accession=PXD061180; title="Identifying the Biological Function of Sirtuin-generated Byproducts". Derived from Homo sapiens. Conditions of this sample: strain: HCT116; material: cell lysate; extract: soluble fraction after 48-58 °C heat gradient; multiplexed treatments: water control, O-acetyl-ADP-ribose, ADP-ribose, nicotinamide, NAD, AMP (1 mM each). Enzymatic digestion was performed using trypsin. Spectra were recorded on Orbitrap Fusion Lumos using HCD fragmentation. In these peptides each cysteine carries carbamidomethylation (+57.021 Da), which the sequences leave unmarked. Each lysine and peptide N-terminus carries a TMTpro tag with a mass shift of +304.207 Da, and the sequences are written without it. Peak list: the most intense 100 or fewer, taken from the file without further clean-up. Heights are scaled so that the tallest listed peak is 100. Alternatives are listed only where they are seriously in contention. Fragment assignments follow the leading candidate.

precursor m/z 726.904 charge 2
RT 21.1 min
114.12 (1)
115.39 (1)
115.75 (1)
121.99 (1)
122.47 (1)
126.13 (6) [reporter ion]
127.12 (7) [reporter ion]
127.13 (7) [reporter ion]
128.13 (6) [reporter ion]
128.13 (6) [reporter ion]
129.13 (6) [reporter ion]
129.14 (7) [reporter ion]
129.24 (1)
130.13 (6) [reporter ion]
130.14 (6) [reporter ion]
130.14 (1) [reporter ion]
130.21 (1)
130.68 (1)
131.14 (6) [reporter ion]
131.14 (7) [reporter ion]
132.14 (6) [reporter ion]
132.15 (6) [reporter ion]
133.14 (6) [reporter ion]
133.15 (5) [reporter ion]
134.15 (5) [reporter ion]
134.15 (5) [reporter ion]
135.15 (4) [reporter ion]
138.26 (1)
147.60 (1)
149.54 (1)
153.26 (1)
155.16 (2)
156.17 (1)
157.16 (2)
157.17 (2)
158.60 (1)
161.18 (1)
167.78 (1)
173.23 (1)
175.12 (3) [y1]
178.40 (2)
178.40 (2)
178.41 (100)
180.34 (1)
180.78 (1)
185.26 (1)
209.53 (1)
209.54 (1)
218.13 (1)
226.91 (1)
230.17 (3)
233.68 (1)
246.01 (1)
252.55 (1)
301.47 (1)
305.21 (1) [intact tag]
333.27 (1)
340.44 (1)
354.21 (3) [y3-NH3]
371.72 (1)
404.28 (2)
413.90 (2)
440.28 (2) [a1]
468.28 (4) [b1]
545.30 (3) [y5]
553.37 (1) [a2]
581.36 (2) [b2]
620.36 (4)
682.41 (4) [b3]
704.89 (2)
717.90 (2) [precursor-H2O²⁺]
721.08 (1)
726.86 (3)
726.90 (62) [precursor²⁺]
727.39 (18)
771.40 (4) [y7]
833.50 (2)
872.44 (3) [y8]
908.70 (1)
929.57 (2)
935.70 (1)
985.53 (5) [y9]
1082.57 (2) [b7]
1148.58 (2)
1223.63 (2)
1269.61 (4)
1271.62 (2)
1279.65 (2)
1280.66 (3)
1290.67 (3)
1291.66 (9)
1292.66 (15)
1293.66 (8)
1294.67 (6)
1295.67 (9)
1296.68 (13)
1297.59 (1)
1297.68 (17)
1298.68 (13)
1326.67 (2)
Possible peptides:
- YITPESSPVR - very likely, 90%
Elemental formula: C59[13C]7H106N14[15N]2O20
Calculated monoisotopic mass: 1451.7945 Da
Share of listed intensity explained: 41%
Cleavages seen: 6 of 9
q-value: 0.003
Source protein: TBC1 domain family member 16 (TBC1D16, Q8TBP0)
Residues: 97-106
Protein's organism: Homo sapiens
Observed mass: 1451.793 Da
Order not shown by the fragments: P4-E5, P8-V9